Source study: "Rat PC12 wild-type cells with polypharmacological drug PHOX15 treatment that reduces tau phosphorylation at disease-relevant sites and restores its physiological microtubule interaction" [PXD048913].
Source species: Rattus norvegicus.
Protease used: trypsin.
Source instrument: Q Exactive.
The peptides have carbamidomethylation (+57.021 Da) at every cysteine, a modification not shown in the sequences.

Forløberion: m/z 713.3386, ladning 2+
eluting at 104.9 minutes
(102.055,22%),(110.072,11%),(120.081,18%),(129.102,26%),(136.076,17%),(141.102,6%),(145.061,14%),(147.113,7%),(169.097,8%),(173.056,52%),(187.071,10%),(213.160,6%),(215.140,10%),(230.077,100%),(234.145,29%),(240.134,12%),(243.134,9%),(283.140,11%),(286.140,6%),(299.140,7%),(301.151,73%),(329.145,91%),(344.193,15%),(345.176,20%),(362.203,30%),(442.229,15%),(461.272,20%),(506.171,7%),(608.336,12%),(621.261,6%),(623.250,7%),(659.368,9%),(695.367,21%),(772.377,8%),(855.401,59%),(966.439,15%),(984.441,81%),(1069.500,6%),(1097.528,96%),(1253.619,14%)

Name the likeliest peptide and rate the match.
(carb)-EGVIECSFVQSK
How sure: 90%

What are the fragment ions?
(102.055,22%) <E immonium>,(110.072,11%) <unassigned>,(120.081,18%) <F immonium>,(129.102,26%) <y_1-H2O>,(136.076,17%) <unassigned>,(141.102,6%) <unassigned>,(145.061,14%) <a_1>,(147.113,7%) <y_1>,(169.097,8%) <unassigned>,(173.056,52%) <b_1>,(187.071,10%) <unassigned>,(213.160,6%) <int. VI>,(215.140,10%) <int. IE-CO>,(230.077,100%) <b_2>,(234.145,29%) <y_2>,(240.134,12%) <unassigned>,(243.134,9%) <int. IE>,(283.140,11%) <unassigned>,(286.140,6%) <unassigned>,(299.140,7%) <unassigned>,(301.151,73%) <a_3>,(329.145,91%) <b_3>,(344.193,15%) <y_3-H2O>,(345.176,20%) <y_3-NH3>,(362.203,30%) <y_3>,(442.229,15%) <b_4>,(461.272,20%) <y_4>,(506.171,7%) <unassigned>,(608.336,12%) <y_5>,(621.261,6%) <unassigned>,(623.250,7%) <unassigned>,(659.368,9%) <unassigned>,(695.367,21%) <y_6>,(772.377,8%) <unassigned>,(855.401,59%) <y_7>,(966.439,15%) <y_8-H2O>,(984.441,81%) <y_8>,(1069.500,6%) <unassigned>,(1097.528,96%) <y_9>,(1253.619,14%) <y_11>